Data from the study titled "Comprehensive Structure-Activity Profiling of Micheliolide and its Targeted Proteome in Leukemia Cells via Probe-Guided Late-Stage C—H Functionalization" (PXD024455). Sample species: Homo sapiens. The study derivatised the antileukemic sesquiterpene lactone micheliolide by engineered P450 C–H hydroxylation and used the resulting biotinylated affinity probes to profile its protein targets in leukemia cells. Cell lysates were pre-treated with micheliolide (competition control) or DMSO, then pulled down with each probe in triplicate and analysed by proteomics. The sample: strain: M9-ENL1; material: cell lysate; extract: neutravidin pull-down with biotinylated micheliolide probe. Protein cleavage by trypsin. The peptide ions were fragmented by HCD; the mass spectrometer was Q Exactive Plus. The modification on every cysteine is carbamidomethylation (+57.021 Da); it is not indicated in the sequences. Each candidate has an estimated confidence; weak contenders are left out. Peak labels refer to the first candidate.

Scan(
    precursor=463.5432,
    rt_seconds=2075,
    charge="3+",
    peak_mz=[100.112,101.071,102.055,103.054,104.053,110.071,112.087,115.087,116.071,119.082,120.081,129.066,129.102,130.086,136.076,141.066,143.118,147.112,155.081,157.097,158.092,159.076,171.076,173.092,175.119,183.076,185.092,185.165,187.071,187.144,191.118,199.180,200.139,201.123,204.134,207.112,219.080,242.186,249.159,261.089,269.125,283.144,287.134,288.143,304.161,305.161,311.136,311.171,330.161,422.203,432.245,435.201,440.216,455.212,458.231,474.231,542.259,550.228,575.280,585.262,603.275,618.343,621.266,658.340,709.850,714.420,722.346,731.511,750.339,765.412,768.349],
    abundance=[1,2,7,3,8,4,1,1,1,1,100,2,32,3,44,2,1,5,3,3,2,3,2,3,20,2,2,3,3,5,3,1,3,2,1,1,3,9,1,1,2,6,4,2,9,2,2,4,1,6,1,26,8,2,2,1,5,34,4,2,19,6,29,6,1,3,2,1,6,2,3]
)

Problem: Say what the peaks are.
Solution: 175.119 is y1+, 304.161 is y2+, 435.201 is y3+, 550.228 is y4+, 621.266 is y5+, 311.136 is y5++, 768.349 is b6+, 158.092 is y1-NH3+, 287.134 is y2-NH3+, 183.076 is b2-H2O+, 311.171 is b3-H2O+, 440.216 is b4-H2O+, 603.275 is b5-H2O+, 750.339 is b6-H2O+, 102.055 is a1+, 173.092 is a2+, 159.076 is AD-CO internal, 187.071 is AD internal, 200.139 is AK internal, 261.089 is ME internal, 104.053 is immonium M, 112.087 is immonium R-NH3, 120.081 is immonium F, 136.076 is immonium Y

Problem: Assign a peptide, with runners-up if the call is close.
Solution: EAKEYFADMER
Estimated probability: 99%

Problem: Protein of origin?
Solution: DNA topoisomerase 2-beta (TOP2B, Q02880), residues 644 to 654.

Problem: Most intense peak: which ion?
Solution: Ion immonium F is the peak at m/z 120.081: the immonium ion of phenylalanine.